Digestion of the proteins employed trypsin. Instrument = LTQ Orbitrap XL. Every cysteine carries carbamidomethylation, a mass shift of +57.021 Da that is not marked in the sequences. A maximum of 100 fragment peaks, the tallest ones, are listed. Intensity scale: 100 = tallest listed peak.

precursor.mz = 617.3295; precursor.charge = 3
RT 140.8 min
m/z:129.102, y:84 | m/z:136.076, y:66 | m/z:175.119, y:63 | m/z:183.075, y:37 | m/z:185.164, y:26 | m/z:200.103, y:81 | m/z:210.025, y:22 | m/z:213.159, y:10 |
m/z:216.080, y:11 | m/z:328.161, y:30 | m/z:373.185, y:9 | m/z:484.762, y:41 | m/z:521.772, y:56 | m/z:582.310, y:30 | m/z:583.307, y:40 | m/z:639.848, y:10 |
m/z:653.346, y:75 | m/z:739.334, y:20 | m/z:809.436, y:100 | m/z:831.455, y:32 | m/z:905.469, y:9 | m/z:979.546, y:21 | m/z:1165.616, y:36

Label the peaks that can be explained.
175.119 is y(1), 183.075 is b(2)-NH3, 200.103 is b(2), 328.161 is b(3), 582.310 is y(5), 583.307 is y(12)++, 639.848 is y(13)++, 653.346 is y(6), 809.436 is y(8), 979.546 is y(10), 1165.616 is y(12)

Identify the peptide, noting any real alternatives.
AQQMLIGEGLGVAQAAHR
Probability correct: 0.99

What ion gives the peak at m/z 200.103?
Peak at m/z 200.103, assigned b(2): the first 2 residues (AQ), charge 1+.

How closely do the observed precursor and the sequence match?
Taking 617.3282 as the calculated m/z, the error equals +2.1 ppm.

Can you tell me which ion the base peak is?
At m/z 809.436 the ion is y(8), which denotes the last 8 residues (GVAQAAHR), charge 1+.